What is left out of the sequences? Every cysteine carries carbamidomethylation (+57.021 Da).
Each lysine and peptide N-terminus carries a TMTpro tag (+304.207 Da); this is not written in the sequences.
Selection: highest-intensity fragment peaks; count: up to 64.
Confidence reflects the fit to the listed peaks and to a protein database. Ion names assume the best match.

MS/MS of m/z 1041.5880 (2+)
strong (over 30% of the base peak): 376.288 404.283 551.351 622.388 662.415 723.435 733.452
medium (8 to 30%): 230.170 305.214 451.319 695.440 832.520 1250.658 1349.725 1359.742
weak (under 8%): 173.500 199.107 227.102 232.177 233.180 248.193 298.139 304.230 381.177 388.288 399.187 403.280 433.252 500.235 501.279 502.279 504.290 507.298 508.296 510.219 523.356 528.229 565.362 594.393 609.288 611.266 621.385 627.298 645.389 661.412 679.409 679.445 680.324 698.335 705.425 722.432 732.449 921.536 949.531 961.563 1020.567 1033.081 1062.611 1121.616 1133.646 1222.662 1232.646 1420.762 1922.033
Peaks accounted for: 451.319 -> y1 | 565.362 -> y2 | 662.415 -> y3 | 733.452 -> y4 | 832.520 -> y5 | 961.563 -> y6 | 1062.611 -> y7 | 1133.646 -> y8 | 1359.742 -> y10 | 404.283 -> b1 | 551.351 -> b2 | 622.388 -> b3 | 723.435 -> b4 | 949.531 -> b6 | 1020.567 -> b7 | 1121.616 -> b8 | 1250.658 -> b9 | 1349.725 -> b10 | 1420.762 -> b11 | 645.389 -> y3-NH3 | 705.425 -> b4-H2O | 1232.646 -> b9-H2O | 376.288 -> a1 | 523.356 -> a2 | 594.393 -> a3 | 695.440 -> a4 | 921.536 -> a6 | 1222.662 -> a9 | 1033.081 -> p-NH3^2 | 199.107 -> internal TP | 227.102 -> internal PE | 298.139 -> internal PEA | 399.187 -> internal ATPE | 528.229 -> internal PEATE | 627.298 -> internal PEATEV | 305.214 -> cleaved tag
Proposed peptide: VFATPEATEVAPNK [very strong]
Molecular formula: C82[13C]14H154N18[15N]4O28; Bond coverage: 12 of 13; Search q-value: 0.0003; Source protein: Basal cell adhesion molecule (Bcam, Q9ESS6); Organism: Rattus norvegicus; Measured neutral mass: 2081.161 Da; Order not fixed by the main ion series: P5-E6

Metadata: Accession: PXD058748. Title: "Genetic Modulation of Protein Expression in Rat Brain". Biological source: Rattus norvegicus. Proteolysis: trypsin. For these measurements the instrument was Orbitrap Fusion and fragmentation was done by HCD.